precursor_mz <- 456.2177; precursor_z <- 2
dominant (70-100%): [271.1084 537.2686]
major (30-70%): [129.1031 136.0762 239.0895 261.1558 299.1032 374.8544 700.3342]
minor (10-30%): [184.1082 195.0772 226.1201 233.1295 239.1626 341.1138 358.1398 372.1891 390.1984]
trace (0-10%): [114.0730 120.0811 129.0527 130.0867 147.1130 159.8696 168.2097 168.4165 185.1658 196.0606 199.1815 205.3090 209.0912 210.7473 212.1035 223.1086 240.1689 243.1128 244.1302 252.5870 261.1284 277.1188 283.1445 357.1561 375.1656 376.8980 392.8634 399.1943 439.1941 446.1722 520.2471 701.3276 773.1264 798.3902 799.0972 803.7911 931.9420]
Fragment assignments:
ion	m/z
y4	537.2686
y2	261.1558
y5	700.3342
y1-H2O	129.1031
imm Y	136.0762
y3	390.1984
b2-NH3	195.0772
y3-H2O	372.1891
b3-NH3	358.1398
a2	184.1082
y1	147.1130
y1-NH3	130.0867
b3	375.1656
b2	212.1035
imm F	120.0811
b3-H2O	357.1561
y2-NH3	244.1302
y4-NH3	520.2471
y6++	399.1943
internal FQ(deam)	277.1188
Best match: NPYFQ(deam)NK
Confidence: 98%
Modifications: deamidation on Q5
Formula: C42H58N10O13
Cleavages seen: 6 of 6
Observed mass: 910.421 Da
Order not fixed by the main ion series: none

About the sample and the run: Sample from Homo sapiens. The method of fragmentation was HCD.